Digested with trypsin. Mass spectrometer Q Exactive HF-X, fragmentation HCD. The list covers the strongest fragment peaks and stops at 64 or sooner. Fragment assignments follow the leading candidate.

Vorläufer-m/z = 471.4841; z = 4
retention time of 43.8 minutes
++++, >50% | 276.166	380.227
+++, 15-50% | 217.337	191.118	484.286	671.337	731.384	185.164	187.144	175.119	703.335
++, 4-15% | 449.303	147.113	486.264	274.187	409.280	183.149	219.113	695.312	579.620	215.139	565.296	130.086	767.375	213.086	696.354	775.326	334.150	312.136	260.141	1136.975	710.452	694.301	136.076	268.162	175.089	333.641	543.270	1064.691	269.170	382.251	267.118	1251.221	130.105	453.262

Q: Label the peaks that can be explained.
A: y1 = 175.119; a2 = 191.118; PD internal = 213.086; b2 = 219.113; MK internal = 260.141; y2 = 276.166; y6^2+ = 380.227; DVRI internal = 484.286; y8^2+ = 486.264; y10^2+ = 565.296; y12-64^2+ = 671.337; y12^2+ = 703.335; y13^2+ = 767.375

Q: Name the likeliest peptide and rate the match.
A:
#1 FAMKEM(ox)GTPDVRIDTR [confident]

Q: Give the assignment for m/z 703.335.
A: At m/z 703.335: y12^2+, corresponding to the last 12 residues (EMGTPDVRIDTR), charge 2+.

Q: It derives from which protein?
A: Large ribosomal subunit protein eL31 (Rpl31, P62900), residues 52 to 67.

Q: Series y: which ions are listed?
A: y1, y2, y6, y8, y10, y12 and y13.

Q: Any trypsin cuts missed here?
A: It contains 2, located after K4 and R12.